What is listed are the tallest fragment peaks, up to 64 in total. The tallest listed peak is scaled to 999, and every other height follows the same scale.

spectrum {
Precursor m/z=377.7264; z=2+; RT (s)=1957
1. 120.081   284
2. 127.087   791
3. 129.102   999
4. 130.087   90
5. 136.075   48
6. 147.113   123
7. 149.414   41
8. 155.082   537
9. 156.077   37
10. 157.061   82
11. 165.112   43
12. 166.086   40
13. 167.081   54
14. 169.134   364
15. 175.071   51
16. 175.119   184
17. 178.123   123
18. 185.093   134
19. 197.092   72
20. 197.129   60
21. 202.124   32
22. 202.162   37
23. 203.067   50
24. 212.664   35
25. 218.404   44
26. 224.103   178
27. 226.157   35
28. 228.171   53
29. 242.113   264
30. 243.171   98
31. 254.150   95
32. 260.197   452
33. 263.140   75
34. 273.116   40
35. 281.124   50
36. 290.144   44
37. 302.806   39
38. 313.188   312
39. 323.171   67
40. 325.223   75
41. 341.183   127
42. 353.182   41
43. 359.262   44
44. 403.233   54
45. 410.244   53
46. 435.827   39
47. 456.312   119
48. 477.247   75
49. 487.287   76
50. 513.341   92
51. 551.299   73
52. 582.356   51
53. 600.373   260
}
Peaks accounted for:
y2: 260.20
y3: 359.26
y4: 456.31
y5: 513.34
y6: 600.37
b2: 155.08
b3: 242.11
y2-NH3: 243.17
y6-H2O: 582.36
b3-H2O: 224.10
b4-H2O: 281.12
b6-H2O: 477.25
a2: 127.09
int(PS-H2O): 167.08
int(PV-CO): 169.13
int(PS): 185.09
int(PV): 197.13
int(VK): 228.17
int(GPV): 254.15
int(PVK): 325.22
int(SGPV): 341.18
Peptide candidates:
* GPSGPVKL (prob. 0.98)
Molecular formula: C34H59N9O10
Monoisotopic mass: 753.4385 Da
Mass error: -0.3 ppm
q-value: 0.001
Neutral mass: 753.438 Da
Cleavage: one end was not made by the enzyme
Residues whose order the peaks leave open: G1-P2, K7-L8

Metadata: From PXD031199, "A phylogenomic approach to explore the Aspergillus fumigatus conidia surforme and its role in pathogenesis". Sample details: material: conidial surface peptides (trypsin shaving); medium: potato dextrose agar. Protease for the digest: trypsin. The instrument in this experiment was Q Exactive HF.